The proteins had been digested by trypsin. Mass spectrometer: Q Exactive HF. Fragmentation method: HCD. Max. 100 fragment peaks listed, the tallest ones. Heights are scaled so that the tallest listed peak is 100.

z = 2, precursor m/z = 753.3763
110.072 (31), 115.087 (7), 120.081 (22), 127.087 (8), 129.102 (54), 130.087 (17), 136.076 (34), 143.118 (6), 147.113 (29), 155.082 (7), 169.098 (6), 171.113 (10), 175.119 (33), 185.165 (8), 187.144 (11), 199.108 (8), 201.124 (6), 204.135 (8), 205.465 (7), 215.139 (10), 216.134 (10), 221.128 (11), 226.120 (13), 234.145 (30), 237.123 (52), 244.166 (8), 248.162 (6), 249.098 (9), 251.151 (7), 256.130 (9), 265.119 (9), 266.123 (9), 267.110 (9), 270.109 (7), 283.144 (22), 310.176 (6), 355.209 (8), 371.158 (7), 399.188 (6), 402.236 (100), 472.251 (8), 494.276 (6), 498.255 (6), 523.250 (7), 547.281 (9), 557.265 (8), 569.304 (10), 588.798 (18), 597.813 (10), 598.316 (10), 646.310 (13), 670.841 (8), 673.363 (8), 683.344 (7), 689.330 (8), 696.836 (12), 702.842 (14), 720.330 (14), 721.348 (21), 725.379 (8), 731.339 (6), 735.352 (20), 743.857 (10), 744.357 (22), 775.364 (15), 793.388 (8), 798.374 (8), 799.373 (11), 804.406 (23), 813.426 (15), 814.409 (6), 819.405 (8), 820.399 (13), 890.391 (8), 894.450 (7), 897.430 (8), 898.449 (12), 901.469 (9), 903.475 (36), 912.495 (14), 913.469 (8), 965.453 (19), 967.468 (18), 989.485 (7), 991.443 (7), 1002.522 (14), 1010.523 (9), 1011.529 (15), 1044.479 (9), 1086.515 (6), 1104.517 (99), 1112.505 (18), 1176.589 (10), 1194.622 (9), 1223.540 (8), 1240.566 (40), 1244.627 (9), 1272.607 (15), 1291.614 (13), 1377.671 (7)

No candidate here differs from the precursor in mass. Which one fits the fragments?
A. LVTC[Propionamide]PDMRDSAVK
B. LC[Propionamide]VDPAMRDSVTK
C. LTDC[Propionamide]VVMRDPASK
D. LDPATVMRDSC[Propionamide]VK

C

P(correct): 99%
Identified fragments:
147.113  y1
234.145  y2
402.236  y4
673.363  y6
804.406  y7
903.475  y8
1176.589  y10
588.798  y10++
1291.614  y11
646.310  y11++
696.836  y12++
215.139  b2
989.485  b8
1104.517  b9
1272.607  b11
129.102  y1-H2O
130.087  y1-NH3
216.134  y2-H2O
1086.515  b9-H2O
187.144  a2
256.130  internal PAS
371.158  internal DPAS